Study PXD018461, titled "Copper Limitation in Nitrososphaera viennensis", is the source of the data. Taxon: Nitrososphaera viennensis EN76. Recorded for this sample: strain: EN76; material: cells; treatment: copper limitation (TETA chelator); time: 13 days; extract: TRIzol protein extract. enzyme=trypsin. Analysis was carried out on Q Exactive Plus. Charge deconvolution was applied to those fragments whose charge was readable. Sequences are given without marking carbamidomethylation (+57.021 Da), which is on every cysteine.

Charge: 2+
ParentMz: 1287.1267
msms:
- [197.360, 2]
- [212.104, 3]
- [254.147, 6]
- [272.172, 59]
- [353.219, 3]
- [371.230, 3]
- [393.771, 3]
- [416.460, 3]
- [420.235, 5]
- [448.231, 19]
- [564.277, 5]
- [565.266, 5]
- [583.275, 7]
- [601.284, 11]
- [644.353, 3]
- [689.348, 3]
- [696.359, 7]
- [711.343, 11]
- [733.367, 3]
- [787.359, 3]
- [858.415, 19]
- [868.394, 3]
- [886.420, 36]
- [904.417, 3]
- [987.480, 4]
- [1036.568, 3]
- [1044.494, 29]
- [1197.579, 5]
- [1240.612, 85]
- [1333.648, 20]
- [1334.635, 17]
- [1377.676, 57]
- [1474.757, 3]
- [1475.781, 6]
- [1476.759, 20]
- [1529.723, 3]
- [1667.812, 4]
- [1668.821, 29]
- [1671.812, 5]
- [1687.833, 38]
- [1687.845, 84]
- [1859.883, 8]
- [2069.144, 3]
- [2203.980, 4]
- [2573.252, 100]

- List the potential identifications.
  LGTVDDLGDPNVHPVWFFYEPR
Estimated confidence: almost certain

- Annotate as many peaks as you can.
  272.172 -> y2+ | 564.277 -> y4+ | 711.343 -> y5+ | 858.415 -> y6+ | 1044.494 -> y7+ | 1240.612 -> y9+ | 1377.676 -> y10+ | 1476.759 -> y11+ | 1687.833 -> y13+ | 1859.883 -> y15+ | 371.230 -> b4+ | 601.284 -> b6+ | 886.420 -> b9+ | 1333.648 -> b13+ | 254.147 -> b3-H2O+ | 353.219 -> b4-H2O+ | 583.275 -> b6-H2O+ | 696.359 -> b7-H2O+ | 868.394 -> b9-H2O+ | 2573.252 -> p+ | 212.104 -> internal PN | 448.231 -> internal PNVH | 644.353 -> internal PNVHPV

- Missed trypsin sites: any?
  It has none.

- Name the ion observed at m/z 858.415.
  What appears at m/z 858.415 is y6+, namely the last 6 residues (FFYEPR), charge 1+.

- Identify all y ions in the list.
  y2, y4, y5, y6, y7, y9, y10, y11, y13 and y15.